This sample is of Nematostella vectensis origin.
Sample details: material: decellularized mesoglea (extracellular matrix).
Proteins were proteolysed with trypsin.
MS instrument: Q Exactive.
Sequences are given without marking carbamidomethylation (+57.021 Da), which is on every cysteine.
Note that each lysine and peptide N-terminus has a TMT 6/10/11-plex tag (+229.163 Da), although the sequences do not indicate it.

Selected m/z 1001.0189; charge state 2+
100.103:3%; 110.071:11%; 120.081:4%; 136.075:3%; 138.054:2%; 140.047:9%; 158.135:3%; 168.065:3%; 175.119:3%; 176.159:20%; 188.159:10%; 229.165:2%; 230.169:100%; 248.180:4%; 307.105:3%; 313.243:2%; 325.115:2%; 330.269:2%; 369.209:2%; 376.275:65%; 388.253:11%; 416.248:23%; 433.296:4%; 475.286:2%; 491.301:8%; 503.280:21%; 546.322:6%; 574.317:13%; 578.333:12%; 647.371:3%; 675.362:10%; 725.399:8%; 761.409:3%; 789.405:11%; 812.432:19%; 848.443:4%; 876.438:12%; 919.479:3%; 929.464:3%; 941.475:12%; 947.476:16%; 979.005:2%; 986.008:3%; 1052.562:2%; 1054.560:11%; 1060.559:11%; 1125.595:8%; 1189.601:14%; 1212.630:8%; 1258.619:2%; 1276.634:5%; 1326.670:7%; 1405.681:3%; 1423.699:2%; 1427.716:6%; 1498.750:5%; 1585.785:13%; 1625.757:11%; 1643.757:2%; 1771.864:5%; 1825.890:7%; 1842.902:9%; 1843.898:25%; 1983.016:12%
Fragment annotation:
y1 376.275
y2 491.301
y3 578.333
y4 725.399
y5 812.432
y6 941.475
y7 1054.560
y8 1125.595
y9 1212.630
y10 1326.670
y11 1427.716
y12 1498.750
y13 1585.785
b1 416.248
b2 503.280
b3 574.317
b4 675.362
b5 789.405
b6 876.438
b7 947.476
b8 1060.559
b9 1189.601
b10 1276.634
b11 1423.699
b13 1625.757
b7-H2O 929.464
b10-H2O 1258.619
b11-H2O 1405.681
a1 388.253
a2 475.286
a3 546.322
a4 647.371
a5 761.409
a6 848.443
a7 919.479
immonium F 120.081
intact tag 230.169
Sequence: WSATNSALESFSDK
Certainty: 99%
Alternatives: none in contention
Chemical formula: C83[13C]8H139N19[15N]2O29
Bond coverage: 13 of 13
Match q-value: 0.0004
From protein: Uncharacterized protein (NEMVEDRAFT_v1g219007, A7SXG0)
Residues: 462-475
Precursor neutral mass: 2000.023 Da
Order taken from the database: none